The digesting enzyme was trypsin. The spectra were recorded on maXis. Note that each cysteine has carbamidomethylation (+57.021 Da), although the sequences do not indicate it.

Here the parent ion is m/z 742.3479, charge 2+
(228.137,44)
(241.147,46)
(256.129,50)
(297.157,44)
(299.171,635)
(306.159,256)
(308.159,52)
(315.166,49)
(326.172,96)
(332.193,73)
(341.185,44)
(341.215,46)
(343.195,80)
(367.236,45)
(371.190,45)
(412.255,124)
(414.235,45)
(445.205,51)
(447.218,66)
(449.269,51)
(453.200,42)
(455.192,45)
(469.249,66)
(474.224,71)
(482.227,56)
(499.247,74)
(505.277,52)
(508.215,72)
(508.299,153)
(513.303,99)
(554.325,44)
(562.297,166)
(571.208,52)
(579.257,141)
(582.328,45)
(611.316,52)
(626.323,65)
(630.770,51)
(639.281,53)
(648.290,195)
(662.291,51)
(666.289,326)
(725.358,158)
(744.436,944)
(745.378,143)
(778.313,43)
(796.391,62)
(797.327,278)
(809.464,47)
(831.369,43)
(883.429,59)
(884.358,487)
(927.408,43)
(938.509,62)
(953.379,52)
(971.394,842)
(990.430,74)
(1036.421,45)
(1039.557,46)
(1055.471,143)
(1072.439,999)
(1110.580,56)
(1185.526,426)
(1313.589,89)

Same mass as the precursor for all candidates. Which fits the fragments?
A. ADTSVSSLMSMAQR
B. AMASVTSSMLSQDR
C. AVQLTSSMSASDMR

Answer: C (AVQLTSSMSASDMR).

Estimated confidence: 99%
Fragment ions: 299.171: b3 | 306.159: y2 | 343.195: internal QLT | 412.255: b4 | 508.215: y4 | 513.303: b5 | 579.257: y5 | 582.328: b6-18 | 648.290: y12-18(2+) | 666.289: y6 | 797.327: y7 | 884.358: y8 | 953.379: y9-18 | 971.394: y9 | 1072.439: y10 | 1185.526: y11 | 1313.589: y12